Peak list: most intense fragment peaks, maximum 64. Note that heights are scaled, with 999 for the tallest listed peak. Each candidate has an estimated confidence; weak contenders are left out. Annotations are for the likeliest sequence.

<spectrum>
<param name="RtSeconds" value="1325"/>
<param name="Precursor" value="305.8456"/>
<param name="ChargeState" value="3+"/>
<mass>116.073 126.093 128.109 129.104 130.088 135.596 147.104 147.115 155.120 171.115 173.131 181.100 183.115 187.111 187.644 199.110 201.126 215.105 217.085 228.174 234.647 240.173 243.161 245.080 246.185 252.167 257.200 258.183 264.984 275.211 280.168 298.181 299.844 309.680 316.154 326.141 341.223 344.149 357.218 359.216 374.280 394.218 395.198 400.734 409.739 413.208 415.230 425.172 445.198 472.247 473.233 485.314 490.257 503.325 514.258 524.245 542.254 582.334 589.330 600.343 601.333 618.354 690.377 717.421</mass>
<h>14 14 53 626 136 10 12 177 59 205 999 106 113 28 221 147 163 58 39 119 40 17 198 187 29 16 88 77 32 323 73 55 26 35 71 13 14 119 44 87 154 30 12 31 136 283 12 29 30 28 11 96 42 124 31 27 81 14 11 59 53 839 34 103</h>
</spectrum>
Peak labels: y1 = 147.12; y2 = 275.21; y3 = 374.28; y3++ = 187.64; y4 = 503.33; y4++ = 252.17; y5 = 618.35; y5++ = 309.68; y6 = 717.42; y6++ = 359.22; y7++ = 409.74; b2 = 199.11; b3 = 298.18; b4 = 413.21; b5 = 542.25; y1-H2O = 129.10; y1-NH3 = 130.09; y2-H2O = 257.20; y2-NH3 = 258.18; y4-H2O = 485.31; y4-H2O++ = 243.16; y5-H2O = 600.34; y5-NH3 = 601.33; y7-H2O++ = 400.73; b2-H2O = 181.10; b3-H2O = 280.17; b4-H2O = 395.20; b5-H2O = 524.25; a2 = 171.12; a5 = 514.26; precursor-H2O+++ = 299.84; int. TV-CO = 173.13; int. TV-H2O = 183.12; int. VD-CO = 187.11; int. TV = 201.13; int. VD = 215.11; int. DE-CO = 217.09; int. VK = 228.17; int. DE = 245.08; int. TVD = 316.15; int. VDE-H2O = 326.14; int. VDE = 344.15; int. EVK = 357.22; int. TVDE = 445.20; int. DEVK = 472.25
Top hit: PTVDEVKK
Assignment confidence: near certain
Close rivals: none close
Modified residues: none | Elemental formula: C40H70N10O14 | Matched intensity: 93% | Protein: Regulatory-associated protein of mTOR (RPTOR, Q8N122) | Residues: 125-132 | Order not shown by the fragments: none

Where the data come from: Sample organism: Homo sapiens. Precursor fragmentation: HCD.